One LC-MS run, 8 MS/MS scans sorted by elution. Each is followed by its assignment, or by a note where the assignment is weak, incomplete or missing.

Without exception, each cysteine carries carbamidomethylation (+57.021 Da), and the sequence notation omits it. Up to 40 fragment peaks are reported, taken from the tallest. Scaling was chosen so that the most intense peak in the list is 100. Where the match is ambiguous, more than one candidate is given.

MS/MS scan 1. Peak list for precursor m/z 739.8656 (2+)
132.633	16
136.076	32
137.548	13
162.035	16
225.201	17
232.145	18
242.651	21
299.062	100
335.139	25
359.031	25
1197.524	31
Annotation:
136.076  imm Y
335.139  b3
Putative peptide: NGYQPHRPPGGGGGK (tentative, 60%); alternatively other (tentative, 40%)

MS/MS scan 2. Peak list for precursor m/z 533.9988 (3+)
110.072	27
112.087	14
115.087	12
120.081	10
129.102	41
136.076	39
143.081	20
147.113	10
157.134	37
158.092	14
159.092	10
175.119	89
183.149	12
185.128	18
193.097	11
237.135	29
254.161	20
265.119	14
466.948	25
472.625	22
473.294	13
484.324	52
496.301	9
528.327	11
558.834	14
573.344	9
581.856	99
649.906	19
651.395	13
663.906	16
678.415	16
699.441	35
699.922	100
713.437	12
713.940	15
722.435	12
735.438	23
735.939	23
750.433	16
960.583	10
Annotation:
699.922  y13-NH3++
581.856  y11++
175.119  y1
484.324  y4
157.134  a2
735.939  y14-NH3++ M+1
735.438  y14-NH3++
472.625  y13+++
254.161  int. PR
185.128  b2
750.433  b8
663.906  b13++
713.940  b14++ M+1
558.834  b11++
158.092  y1-NH3
112.087  imm R-NH3
651.395  y12-NH3++
722.435  a8
713.437  b14++
528.327  p-NH3+++
573.344  y11-NH3++
496.301  y14+++
Putative peptide: IAPRPASGPIRPIVR (good, 90%)
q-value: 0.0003
Source protein: Large ribosomal subunit protein eL13 (RPL13, P26373)
Position in protein: 46-60

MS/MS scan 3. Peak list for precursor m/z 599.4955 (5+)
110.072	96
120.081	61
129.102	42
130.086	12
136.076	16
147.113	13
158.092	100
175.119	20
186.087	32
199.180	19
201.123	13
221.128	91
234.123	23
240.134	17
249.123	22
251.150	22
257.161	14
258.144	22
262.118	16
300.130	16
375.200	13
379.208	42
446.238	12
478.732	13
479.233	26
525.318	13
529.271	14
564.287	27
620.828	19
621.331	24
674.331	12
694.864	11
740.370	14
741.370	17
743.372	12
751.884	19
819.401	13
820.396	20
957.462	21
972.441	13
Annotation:
110.072  imm H
221.128  a2
120.081  imm F
379.208  int. HIQ
129.102  y1-H2O
249.123  b2
258.144  y2-NH3
257.161  y2-H2O
147.113  y1
525.318  y4
130.086  y1-NH3
Putative peptide: TFEEKDIELHLESSSHQETLDHIQK (tentative, 60%); alternatively other (tentative, 40%)

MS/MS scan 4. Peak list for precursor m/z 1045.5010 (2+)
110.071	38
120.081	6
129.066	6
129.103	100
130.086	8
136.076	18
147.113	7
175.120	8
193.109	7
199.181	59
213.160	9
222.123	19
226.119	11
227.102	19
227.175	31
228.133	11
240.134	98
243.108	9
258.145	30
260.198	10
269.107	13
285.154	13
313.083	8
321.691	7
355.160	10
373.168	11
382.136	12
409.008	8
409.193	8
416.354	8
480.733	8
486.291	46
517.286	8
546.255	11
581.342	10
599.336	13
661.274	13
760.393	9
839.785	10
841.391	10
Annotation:
129.103  y1-H2O
240.134  int. GVT-H2O
199.181  a2
110.071  imm H
227.175  b2
258.145  int. GVT
661.274  y5
599.336  b5
373.168  int. EKD
546.255  y4
355.160  int. EKD-H2O
130.086  y1-NH3
409.193  y3
147.113  y1
Putative peptide: IIEKDVMEGVTVDDHMMK (good, 90%)
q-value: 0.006
Source protein: DBIRD complex subunit ZNF326 (ZNF326, Q5BKZ1)
Position in protein: 384-401

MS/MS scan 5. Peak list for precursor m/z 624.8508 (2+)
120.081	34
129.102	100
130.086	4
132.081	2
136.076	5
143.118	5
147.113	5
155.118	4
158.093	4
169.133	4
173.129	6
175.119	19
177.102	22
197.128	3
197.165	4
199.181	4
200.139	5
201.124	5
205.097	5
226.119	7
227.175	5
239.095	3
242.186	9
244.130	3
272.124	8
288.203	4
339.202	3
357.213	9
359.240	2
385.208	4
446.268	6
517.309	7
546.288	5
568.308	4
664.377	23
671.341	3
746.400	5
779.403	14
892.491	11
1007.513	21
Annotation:
120.081  imm F
664.377  y6
1007.513  y9
175.119  y1
779.403  y7
892.491  y8
242.186  b2
357.213  b3
517.309  y5
446.268  y4
173.129  int. SL-CO
201.124  int. SL
568.308  y10++
158.093  y1-NH3
244.130  int. KD
339.202  b3-H2O
359.240  y3
Putative peptide: LKDLDFASLAR (firm, 99%)
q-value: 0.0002
Source protein: ATP-dependent RNA helicase DDX55 (DDX55, Q8NHQ9)
Position in protein: 443-453

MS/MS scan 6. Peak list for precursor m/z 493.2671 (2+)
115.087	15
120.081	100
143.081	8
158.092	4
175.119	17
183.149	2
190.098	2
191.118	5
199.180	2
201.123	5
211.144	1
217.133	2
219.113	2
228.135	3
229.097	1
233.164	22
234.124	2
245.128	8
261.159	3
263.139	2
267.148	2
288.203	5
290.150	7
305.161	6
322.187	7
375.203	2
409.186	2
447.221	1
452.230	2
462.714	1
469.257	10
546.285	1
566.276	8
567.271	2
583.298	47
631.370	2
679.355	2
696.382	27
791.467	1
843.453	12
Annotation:
120.081  imm F
583.298  y4
696.382  y5
233.164  int. FL-CO
175.119  y1
115.087  a2
843.453  y6
469.257  y3
143.081  b2
566.276  y4-NH3
290.150  b3
322.187  y2
305.161  y2-NH3
191.118  int. AF-CO
158.092  y1-NH3
228.135  int. LN
261.159  int. FL
409.186  int. NFF
375.203  int. FLN
679.355  y5-NH3
452.230  y3-NH3
219.113  int. AF
Putative peptide: AAFLNFFR (firm, 99%)
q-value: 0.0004
Source protein: Alanine--tRNA ligase, mitochondrial (AARS2, Q5JTZ9)
Position in protein: 44-51

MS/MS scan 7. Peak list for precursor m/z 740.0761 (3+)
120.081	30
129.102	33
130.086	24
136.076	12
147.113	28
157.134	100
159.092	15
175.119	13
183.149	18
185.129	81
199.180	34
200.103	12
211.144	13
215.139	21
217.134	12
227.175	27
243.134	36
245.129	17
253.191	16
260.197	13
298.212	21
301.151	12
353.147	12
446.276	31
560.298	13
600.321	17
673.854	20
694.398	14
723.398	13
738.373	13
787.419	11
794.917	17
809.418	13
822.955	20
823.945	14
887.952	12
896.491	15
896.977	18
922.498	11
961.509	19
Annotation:
157.134  a2
185.129  b2
243.134  int. LE
199.180  int. LL-CO
129.102  y1-H2O
446.276  y3
120.081  imm F
147.113  y1
227.175  int. LL
130.086  y1-NH3
298.212  b3
215.139  int. LE-CO
822.955  y15++
183.149  int. PL-CO
896.491  y16++
159.092  imm W
211.144  int. PL
723.398  y13++
260.197  y2
200.103  int. AQ
Putative peptide: ALLEFAQGRPLGPHGLDWLK (good, 90%)
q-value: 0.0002
Source protein: DNA-directed RNA polymerase, mitochondrial (POLRMT, O00411)
Position in protein: 823-842

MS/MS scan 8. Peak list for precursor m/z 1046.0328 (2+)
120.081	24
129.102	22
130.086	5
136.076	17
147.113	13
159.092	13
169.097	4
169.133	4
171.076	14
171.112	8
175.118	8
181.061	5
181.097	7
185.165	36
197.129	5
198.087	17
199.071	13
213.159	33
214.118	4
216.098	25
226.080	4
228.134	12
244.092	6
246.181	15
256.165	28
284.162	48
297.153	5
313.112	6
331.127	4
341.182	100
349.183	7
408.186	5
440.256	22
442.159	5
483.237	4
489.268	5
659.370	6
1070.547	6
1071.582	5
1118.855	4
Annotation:
185.165  a2
213.159  b2
120.081  imm F
129.102  y1-H2O
246.181  y2
159.092  imm W
147.113  y1
1070.547  y9
659.370  y6
130.086  y1-NH3
489.268  y4
483.237  int. PWQA
Putative peptide: IVNTESFVMPWQAVQDVK (good, 90%)
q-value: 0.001
Source protein: Zinc finger C3H1 domain-containing protein (ZFC3H1, O60293)
Position in protein: 1553-1570

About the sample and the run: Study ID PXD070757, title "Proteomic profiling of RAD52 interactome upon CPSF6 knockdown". Organism: Homo sapiens. Recorded for this sample: strain: HEK293T; material: cells; genotype: control shRNA; treatment: RAD52-FLAG bait; extract: anti-FLAG immunoprecipitation. Enzyme: trypsin. MS/MS on Q Exactive, fragmentation by HCD.